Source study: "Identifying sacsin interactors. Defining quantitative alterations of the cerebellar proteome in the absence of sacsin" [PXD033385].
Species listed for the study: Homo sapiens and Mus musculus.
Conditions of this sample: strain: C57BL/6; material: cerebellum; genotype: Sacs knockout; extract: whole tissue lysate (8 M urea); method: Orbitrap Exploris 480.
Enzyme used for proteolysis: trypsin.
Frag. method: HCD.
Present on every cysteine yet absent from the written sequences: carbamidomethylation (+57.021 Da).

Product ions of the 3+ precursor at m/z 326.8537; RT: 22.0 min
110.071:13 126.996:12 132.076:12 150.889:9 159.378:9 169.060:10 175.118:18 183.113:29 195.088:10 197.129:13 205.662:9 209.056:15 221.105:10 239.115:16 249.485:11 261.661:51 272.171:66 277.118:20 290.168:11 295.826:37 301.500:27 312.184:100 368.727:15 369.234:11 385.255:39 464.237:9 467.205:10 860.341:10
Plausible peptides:
1. NQLTHLPR	99%
Formula: C42H71N15O12
Calculated monoisotopic mass: 977.5407 Da
Share of listed intensity explained: 53%
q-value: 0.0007
Measured neutral mass: 977.539 Da
Peak identities:
y(5)++	312.184
y(2)+	272.171
y(4)++	261.661
y(3)+	385.255
y(1)+	175.118
TH internal	239.115
y(6)++	368.727
H immonium	110.071